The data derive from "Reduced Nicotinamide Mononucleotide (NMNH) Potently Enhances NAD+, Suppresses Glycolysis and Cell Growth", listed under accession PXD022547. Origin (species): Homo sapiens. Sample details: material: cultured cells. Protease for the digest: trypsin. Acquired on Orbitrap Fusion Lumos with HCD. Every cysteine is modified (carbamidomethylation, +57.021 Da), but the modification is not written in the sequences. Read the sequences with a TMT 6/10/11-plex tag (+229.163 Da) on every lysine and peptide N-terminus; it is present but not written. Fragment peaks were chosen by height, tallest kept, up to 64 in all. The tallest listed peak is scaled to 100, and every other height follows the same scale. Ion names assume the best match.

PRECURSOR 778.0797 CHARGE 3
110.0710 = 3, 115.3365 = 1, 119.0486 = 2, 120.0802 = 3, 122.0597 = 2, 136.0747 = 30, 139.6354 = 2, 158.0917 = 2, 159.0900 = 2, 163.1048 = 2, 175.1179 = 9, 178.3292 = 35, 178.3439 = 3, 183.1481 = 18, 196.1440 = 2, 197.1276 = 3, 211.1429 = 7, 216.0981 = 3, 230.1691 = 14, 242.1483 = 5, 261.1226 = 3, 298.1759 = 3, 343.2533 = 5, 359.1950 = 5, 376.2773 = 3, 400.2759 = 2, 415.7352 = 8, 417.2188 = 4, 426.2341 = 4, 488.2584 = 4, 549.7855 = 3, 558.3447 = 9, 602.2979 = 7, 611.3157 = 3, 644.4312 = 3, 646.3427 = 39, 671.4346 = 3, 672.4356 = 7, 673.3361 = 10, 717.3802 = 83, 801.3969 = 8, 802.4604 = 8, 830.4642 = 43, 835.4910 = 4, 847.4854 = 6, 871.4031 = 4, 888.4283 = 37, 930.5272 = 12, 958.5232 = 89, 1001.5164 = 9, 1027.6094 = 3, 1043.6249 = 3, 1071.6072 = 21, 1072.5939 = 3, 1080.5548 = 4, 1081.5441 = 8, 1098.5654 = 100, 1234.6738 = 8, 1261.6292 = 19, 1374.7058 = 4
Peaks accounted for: 175.1179 is y1+; 417.2188 is y3+; 488.2584 is y4+; 602.2979 is y5+; 673.3361 is y6+; 801.3969 is y7+; 888.4283 is y8+; 1001.5164 is y9+; 1098.5654 is y10+; 549.7855 is y10++; 1261.6292 is y11+; 1374.7058 is y12+; 343.2533 is b1+; 400.2759 is b2+; 646.3427 is b4+; 717.3802 is b5+; 830.4642 is b6+; 958.5232 is b7+; 1071.6072 is b8+; 1234.6738 is b9+; 158.0917 is y1-NH3+; 871.4031 is y8-NH3+; 1080.5548 is y10-H2O+; 1081.5441 is y10-NH3+; 930.5272 is a7+; 183.1481 is internal PI-CO; 211.1429 is internal PI; 216.0981 is internal SQ; 242.1483 is internal LQ; 261.1226 is internal YP; 298.1759 is internal PIS; 426.2341 is internal PISQ; 611.3157 is internal PISQAN; 136.0747 is immonium Y; 230.1691 is whole tag
Match: IGMDALQIYPISQANANQR (prob. 99%)
Molecular formula: C98[13C]4H167N28[15N]O31S; Calculated monoisotopic mass: 2331.2208 Da; Precursor mass error: -1.5 ppm; Matched intensity: 83%; Backbone bonds with an ion: 16 of 18; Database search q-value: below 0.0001; From protein: Pre-mRNA-splicing factor ATP-dependent RNA helicase PRP16 (DHX38, Q92620); Residues the ladder does not order: M3-D4, N17-Q18